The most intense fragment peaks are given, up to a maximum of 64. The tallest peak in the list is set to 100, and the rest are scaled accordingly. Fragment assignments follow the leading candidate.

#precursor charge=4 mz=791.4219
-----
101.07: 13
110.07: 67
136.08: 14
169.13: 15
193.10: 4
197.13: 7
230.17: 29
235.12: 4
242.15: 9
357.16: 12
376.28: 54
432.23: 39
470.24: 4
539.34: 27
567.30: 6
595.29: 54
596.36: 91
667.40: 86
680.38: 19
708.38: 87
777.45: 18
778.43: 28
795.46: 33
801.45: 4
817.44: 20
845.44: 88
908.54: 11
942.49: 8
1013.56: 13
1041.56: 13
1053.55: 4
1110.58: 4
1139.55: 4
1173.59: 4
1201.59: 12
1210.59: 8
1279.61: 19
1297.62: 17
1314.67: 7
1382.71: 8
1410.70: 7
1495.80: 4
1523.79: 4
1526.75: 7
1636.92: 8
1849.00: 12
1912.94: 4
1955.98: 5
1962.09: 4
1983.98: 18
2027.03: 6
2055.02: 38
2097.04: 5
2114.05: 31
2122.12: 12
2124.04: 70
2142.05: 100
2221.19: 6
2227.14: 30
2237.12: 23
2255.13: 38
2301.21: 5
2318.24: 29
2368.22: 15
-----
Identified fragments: Imm-Q at 101.07; Imm-H at 110.07; Imm-Y at 136.08; PV-CO internal at 169.13; PV internal at 197.13; whole tag at 230.17; HP internal at 235.12; LQ internal at 242.15; PVC[+57.0215] internal at 357.16; y1 at 376.28; b2 at 432.23; PVC[+57.0215]L internal at 470.24; y2 at 539.34; a3 at 567.30; b3 at 595.29; y3 at 596.36; y4 at 667.40; a4 at 680.38; b4 at 708.38; y5-NH3 at 778.43; y5 at 795.46; a5 at 817.44; b5 at 845.44; y6 at 908.54; b6 at 942.49; a7 at 1013.56; b7 at 1041.56; a8 at 1173.59; b8 at 1201.59; b9 at 1314.67; b11 at 1526.75; y13 at 1636.92; y15 at 1849.00; b14 at 1912.94; a15 at 1955.98; y16 at 1962.09; b15 at 1983.98; a16 at 2027.03; b16 at 2055.02; a17 at 2114.05; y17 at 2122.12; b17-H2O at 2124.04; b17 at 2142.05; y18 at 2221.19; a18 at 2227.14; b18-H2O at 2237.12; b18 at 2255.13; y19-NH3 at 2301.21; y19 at 2318.24; b19 at 2368.22
Proposed peptide: [+229.1629]-SDYIHPVC[+57.0215]LPDRETAASLLQAGYK[+229.1629] (0.99)
Modified residues: a TMT 6/10/11-plex tag on the N-terminus, carbamidomethylation on C8 and a TMT 6/10/11-plex tag on K24 | Chemical formula: C135[13C]8H226N34[15N]2O42S | Mass error: -0.0 ppm | Source protein: Prothrombin (F2, P00734) | Location: 475-498 | Species: Homo sapiens | Neutral mass: 3161.658 Da | Stretches of unproven order: S1-D2, P10-D11, R12-T14

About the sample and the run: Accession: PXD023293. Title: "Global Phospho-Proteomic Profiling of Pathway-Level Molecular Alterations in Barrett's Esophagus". The sample was prepared from Homo sapiens. The sample: material: esophageal biopsy; multiplexed: Barrett's esophagus, paired adjacent normal and non-Barrett's control biopsies. Proteolysis: trypsin. The mass spectrometer used for acquisition was Q Exactive HF-X. The software merged each recognised isotope cluster into one peak at charge 1.